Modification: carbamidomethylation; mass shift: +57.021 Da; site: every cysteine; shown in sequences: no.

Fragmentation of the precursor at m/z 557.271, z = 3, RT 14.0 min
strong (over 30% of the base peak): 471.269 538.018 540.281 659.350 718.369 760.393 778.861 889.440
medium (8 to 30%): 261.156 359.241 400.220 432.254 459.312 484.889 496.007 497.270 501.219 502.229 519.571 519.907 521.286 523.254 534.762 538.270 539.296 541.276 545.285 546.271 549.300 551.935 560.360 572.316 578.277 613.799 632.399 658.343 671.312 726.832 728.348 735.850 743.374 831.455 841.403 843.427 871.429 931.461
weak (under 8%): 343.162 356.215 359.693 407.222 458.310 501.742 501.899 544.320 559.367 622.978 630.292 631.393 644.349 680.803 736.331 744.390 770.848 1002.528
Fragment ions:
m/z 521.29: y4
m/z 658.34: y5 +H
m/z 931.46: y7 +CI
m/z 534.76: y8^2 +H
m/z 578.28: y9^2 +S
m/z 613.80: y10^2 +A
m/z 671.31: y11^2 +D
m/z 778.86: y13^2 +SQ
m/z 519.57: y13^3
m/z 726.83: y12-NH3^2
m/z 519.91: y13^3 13C
ID: LSQDASHCIHAQFR - very likely
Modifications: only the fixed ones
Molecular formula: C70H108N24O22S
Calculated monoisotopic mass: 1668.7791 Da
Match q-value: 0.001
Protein: Non-ribosomal peptide synthase (MXAN_4532, Q1D3S3)
Position in protein: 1167-1180
Precursor neutral mass: 1668.791 Da
Termini: one end was not made by the enzyme

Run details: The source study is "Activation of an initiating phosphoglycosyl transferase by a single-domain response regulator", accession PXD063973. The sample analysed here came from Myxococcus xanthus DK 1622. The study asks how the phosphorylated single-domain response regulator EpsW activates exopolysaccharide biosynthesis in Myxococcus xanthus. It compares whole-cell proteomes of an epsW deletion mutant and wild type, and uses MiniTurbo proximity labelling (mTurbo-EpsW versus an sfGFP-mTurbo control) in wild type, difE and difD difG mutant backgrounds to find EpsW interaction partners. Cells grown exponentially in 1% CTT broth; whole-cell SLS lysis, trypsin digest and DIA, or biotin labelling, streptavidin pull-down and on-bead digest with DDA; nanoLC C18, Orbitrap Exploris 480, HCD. Cleavage enzyme: trypsin. Recorded with HCD fragmentation (instrument: Orbitrap Exploris 480).